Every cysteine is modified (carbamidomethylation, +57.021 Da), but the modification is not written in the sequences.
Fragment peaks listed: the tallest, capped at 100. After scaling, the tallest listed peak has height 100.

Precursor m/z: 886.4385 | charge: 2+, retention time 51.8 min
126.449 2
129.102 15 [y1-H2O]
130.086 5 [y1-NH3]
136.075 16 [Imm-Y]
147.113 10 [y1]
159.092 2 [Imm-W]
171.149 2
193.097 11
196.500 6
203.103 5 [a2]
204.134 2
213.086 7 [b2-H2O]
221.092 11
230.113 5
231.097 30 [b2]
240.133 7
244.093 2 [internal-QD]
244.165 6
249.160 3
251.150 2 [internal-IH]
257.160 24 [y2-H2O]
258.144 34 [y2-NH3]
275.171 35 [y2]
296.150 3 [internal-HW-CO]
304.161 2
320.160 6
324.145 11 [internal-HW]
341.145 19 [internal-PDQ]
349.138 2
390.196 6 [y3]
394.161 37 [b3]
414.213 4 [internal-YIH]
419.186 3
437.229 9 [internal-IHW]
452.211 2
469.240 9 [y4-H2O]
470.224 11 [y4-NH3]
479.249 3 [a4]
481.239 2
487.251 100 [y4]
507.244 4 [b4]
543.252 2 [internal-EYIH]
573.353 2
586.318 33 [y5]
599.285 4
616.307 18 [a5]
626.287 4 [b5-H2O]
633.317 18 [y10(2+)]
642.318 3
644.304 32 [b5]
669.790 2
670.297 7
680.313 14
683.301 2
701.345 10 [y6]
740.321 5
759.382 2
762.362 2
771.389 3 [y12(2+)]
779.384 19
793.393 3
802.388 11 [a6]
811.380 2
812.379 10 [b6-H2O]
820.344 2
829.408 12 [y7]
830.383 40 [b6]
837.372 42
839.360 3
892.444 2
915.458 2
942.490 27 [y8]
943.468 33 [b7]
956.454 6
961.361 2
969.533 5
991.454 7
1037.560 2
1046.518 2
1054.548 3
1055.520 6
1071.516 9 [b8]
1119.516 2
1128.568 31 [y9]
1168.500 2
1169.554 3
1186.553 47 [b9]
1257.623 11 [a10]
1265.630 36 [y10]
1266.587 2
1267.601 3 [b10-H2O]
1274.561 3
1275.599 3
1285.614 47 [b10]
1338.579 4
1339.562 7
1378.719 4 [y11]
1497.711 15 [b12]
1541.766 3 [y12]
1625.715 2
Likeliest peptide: TEYIHWIQDVPDQK
Est. probability: 0.99
Alternatives: none
Mods: none | Formula: C81H118N20O25 | Matched intensity: 77% | Backbone bonds with an ion: 12 of 13 | Protein match: Pyruvate decarboxylase (SMACR_04539, A0A8S8ZR47) | Position in protein: 140-153 | Taxon: Sordaria macrospora | Measured neutral mass: 1770.862 Da | Order not shown by the fragments: T1-E2

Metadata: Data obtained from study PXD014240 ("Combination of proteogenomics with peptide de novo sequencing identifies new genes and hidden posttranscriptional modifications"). The sample comes from Sordaria macrospora. The sample: strain: R19027 (wild type); genotype: wild type; genome: PRJNA391581; material: mycelium; time: 7 days; medium: BMM liquid medium; method: trypsin digestion, pH 8. The protein sample was treated with trypsin for digestion.